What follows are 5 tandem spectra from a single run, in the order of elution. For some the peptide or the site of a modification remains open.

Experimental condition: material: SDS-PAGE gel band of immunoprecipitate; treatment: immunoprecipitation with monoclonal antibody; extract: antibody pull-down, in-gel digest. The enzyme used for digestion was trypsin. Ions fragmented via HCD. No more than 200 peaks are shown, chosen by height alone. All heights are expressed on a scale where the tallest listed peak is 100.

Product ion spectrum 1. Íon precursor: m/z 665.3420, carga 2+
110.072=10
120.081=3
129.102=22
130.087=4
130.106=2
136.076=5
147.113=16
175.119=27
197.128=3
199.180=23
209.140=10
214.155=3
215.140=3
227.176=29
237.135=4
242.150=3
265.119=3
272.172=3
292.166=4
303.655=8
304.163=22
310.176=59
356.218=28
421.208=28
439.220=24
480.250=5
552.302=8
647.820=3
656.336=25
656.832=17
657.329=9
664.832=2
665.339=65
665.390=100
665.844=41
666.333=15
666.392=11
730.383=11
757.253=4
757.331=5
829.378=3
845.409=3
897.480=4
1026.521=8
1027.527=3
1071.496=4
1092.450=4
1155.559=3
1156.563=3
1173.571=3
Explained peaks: none made
Candidates, best first: not identified

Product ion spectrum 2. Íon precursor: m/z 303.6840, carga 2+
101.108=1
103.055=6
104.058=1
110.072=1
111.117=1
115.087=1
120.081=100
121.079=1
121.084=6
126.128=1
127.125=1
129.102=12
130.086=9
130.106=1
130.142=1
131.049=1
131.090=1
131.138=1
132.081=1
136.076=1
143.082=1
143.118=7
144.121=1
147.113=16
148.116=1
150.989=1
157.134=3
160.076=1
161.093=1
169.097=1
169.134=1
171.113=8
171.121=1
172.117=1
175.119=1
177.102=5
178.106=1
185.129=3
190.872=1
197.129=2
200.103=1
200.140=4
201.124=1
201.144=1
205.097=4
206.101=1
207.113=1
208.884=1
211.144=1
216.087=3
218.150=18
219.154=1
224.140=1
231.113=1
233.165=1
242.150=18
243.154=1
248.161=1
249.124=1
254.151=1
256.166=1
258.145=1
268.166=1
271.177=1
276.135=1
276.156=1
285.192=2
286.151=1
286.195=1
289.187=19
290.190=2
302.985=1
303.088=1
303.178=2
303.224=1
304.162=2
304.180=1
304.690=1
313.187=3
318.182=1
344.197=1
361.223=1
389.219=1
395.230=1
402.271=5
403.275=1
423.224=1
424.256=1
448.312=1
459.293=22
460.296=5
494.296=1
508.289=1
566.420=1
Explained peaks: none made
Candidates, best first: no peptide assigned

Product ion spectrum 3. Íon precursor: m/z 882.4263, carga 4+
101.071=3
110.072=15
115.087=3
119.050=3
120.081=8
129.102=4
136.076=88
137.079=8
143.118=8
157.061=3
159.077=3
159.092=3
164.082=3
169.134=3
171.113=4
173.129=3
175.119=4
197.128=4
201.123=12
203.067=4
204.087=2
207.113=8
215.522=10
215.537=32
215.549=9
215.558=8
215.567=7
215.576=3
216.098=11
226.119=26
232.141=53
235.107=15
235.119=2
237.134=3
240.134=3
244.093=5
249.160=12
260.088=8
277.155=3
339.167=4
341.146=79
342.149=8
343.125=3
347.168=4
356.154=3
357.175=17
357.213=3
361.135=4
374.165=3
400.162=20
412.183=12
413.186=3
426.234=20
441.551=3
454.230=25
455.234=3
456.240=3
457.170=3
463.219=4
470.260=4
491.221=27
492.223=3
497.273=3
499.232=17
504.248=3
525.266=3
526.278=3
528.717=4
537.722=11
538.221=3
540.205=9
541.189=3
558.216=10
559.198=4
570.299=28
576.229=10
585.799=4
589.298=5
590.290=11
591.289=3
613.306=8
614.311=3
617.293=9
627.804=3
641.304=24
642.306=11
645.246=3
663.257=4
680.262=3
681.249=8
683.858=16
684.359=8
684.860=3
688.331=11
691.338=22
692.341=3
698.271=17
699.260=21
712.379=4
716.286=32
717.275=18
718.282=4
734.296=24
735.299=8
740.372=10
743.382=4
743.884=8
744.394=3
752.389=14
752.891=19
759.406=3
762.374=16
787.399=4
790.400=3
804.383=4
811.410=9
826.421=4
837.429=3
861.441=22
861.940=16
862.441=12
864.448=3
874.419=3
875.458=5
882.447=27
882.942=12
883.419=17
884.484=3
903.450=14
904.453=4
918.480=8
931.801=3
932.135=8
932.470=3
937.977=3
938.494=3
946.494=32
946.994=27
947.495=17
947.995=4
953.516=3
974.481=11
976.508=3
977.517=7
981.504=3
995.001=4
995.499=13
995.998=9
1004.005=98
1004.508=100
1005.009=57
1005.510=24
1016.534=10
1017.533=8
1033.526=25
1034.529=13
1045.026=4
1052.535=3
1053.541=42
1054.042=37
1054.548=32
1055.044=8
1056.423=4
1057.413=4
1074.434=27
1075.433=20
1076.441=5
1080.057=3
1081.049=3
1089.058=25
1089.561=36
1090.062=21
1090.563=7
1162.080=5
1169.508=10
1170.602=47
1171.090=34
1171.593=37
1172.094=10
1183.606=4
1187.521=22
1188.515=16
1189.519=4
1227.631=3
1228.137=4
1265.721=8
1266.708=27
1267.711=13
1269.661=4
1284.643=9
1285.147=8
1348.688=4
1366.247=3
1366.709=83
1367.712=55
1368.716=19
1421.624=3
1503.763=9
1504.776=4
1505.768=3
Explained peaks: none made
Candidates, best first: unassigned

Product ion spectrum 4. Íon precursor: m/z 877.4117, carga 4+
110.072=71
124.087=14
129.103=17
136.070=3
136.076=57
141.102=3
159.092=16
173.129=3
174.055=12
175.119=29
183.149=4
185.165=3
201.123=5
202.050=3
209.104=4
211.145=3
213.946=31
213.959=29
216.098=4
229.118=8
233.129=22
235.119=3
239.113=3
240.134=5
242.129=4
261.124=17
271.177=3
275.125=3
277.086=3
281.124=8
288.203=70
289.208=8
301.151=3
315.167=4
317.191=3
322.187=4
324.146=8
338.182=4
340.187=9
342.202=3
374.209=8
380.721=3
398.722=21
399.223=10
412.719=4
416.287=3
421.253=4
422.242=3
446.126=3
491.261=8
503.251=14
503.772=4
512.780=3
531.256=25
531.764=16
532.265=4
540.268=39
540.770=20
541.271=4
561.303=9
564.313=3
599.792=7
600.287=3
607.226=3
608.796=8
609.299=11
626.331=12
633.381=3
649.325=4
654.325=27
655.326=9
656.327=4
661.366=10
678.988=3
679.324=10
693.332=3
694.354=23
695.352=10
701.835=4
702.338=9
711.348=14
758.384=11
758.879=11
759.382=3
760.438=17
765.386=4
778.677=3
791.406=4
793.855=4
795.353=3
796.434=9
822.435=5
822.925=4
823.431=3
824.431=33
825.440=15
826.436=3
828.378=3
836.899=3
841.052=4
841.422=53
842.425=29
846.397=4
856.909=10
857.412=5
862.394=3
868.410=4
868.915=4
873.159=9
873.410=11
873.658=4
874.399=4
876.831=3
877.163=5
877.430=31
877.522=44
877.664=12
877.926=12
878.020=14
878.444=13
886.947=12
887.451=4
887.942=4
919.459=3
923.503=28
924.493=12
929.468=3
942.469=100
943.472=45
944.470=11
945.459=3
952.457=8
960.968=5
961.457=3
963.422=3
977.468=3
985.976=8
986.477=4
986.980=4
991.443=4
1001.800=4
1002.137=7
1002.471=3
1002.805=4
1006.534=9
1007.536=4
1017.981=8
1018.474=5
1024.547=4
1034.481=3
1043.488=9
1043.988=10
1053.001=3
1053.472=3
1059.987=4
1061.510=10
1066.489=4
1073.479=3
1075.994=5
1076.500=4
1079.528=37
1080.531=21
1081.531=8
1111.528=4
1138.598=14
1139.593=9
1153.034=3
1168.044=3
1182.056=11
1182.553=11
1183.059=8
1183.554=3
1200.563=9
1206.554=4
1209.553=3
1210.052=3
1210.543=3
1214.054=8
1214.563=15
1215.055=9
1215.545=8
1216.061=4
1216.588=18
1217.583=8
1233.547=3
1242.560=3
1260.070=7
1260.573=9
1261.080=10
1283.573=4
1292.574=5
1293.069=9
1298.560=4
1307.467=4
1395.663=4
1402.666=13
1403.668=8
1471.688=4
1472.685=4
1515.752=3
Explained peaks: none made
Candidates, best first: unknown

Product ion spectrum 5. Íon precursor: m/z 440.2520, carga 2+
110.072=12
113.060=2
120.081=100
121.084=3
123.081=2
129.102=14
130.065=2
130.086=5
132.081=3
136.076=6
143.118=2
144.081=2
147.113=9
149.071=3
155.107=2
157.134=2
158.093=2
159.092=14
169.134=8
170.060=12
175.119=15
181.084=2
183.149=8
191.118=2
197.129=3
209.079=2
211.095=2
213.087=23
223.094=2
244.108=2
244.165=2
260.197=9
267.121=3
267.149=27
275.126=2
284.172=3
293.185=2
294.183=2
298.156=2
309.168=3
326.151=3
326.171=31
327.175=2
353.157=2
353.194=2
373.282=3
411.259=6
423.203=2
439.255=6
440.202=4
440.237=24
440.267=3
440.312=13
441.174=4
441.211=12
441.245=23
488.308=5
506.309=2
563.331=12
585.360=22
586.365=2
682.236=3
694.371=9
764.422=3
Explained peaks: 147.113 y1; 260.197 y2; 373.282 y3; 488.308 y4; 585.360 y5; 293.185 y5++; 129.102 y1-H2O; 130.086 y1-NH3; 267.149 a2; 213.087 internal-PD; 326.171 internal-PDI; 439.255 internal-PDII; 120.081 imm F; 121.084 imm F 13C; 327.175 internal-PDI 13C; 586.365 y5 13C
Candidates, best first:
- FFPDIIK, 0.45
- FFPDLLK, 0.45